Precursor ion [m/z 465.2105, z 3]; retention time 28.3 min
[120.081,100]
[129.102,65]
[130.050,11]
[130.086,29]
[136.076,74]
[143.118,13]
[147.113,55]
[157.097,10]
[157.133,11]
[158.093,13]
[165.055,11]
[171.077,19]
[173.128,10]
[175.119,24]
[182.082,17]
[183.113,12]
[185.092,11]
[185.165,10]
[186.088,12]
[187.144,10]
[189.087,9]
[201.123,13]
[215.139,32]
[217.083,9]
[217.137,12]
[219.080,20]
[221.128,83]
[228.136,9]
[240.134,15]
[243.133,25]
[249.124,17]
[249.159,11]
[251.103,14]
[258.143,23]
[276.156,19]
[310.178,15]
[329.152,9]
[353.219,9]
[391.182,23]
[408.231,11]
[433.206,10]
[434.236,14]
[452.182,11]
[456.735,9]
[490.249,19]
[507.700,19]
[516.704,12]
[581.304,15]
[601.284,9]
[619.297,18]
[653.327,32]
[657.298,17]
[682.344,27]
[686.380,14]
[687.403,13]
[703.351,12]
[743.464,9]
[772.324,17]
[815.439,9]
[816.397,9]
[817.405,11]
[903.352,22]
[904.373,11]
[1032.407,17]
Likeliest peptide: TFIEMDSHEER
Reliability: very high, 99%
Elemental formula: C58H88N16O22S; Monoisotopic mass: 1392.5980 Da; Precursor error: +8.4 ppm; Backbone bonds with an ion: 7 of 10; Order not fixed by the main ion series: T1-F2, S7-H8
Interpreted peaks: 120.081 (F immonium); 158.093 (y1-NH3+); 175.119 (y1+); 221.128 (a2+); 249.124 (b2+); 329.152 (y5++); 433.206 (y3+); 452.182 (y7++); 507.700 (y8-H2O++); 516.704 (y8++); 657.298 (y5+); 772.324 (y6+); 1032.407 (y8+)

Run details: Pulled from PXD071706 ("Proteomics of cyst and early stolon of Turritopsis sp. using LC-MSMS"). Sample details: organism: Turritopsis sp; material: early stolon; treatment: mechanical injury. Proteolysis: trypsin. For these measurements the instrument was LTQ Orbitrap and fragmentation was done by HCD.